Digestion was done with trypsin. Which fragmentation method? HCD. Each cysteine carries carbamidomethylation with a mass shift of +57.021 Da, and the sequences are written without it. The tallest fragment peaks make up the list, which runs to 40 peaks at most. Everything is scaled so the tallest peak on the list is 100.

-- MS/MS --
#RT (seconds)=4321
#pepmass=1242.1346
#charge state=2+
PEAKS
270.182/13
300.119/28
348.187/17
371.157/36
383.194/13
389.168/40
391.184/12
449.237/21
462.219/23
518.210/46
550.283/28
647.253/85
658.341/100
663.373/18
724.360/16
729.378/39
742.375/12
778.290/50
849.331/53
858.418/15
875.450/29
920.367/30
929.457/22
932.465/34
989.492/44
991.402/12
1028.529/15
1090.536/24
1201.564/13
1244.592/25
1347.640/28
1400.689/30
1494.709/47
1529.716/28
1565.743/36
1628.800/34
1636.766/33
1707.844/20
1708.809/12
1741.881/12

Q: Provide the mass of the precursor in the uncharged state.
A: It comes to 2482.255 Da, via (m/z − 1.00728) × 2.

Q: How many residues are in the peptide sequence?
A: Number of residues: 25.

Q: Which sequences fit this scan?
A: {"GVLADGTQIVEGVTDVAEAPVADEK": "99%"}

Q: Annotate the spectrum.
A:
| m/z | ion |
|---|---|
| 391.184 | y3 |
| 462.219 | y4 |
| 658.341 | y6 |
| 729.378 | y7 |
| 858.418 | y8 |
| 929.457 | y9 |
| 1028.529 | y10 |
| 1244.592 | y12 |
| 1400.689 | y14 |
| 1529.716 | y15 |
| 1628.800 | y16 |
| 1741.881 | y17 |
| 270.182 | b3 |
| 742.375 | b8 |
| 724.360 | b8-H2O |
| 383.194 | int(PVAD) |

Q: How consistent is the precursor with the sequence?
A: Theory gives m/z 1242.1292; the error is then +4.3 ppm.

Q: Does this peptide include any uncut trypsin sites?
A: No missed cleavages.

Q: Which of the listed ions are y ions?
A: y3, y4, y6, y7, y8, y9, y10, y12, y14, y15, y16 and y17.